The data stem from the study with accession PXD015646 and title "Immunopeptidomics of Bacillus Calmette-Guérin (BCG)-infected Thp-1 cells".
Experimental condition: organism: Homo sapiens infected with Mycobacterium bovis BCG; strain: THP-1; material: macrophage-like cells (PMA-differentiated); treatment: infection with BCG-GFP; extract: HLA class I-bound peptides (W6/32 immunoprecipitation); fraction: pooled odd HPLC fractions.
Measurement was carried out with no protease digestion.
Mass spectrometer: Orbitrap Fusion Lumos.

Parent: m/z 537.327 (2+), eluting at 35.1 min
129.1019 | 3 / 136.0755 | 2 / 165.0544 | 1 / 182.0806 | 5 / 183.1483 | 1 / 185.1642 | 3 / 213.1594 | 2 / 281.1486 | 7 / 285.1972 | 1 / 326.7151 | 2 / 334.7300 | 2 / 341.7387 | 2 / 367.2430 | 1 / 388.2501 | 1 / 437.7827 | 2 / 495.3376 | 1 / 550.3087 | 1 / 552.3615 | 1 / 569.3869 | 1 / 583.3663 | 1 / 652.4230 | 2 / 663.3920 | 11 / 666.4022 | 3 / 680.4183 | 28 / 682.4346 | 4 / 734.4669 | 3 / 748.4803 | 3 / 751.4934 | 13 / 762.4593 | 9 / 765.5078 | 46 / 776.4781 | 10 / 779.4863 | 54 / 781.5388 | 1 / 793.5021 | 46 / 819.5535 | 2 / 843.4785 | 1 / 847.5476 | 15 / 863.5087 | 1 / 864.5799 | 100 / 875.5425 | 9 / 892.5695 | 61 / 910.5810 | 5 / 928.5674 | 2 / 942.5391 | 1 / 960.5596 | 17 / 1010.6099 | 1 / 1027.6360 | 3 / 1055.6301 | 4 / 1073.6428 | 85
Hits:
1) LPRKGQLVY (0.99)
Mods: none | Theoretical neutral mass: 1072.6393 Da | Cleavages seen: 8 of 8 | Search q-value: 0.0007 | Measured neutral mass: 1072.639 Da | Order not fixed by the main ion series: none
Assigned peaks:
m/z 864.5799: a8+
m/z 1073.6428: prec+
m/z 892.5695: b8+
m/z 765.5078: a7+
m/z 793.5021: b7+
m/z 680.4183: b6+
m/z 960.5596: y8+
m/z 663.3920: b6-NH3+
m/z 776.4781: b7-NH3+
m/z 875.5425: b8-NH3+
m/z 281.1486: y2+
m/z 182.0806: y1+
m/z 437.7827: b8-H2O++
m/z 136.0755: immonium Y
m/z 652.4230: a6+
m/z 552.3615: b5+
m/z 495.3376: b4+
m/z 367.2430: b3+
m/z 388.2501: b7-H2O++
m/z 183.1483: a2+
m/z 863.5087: y7+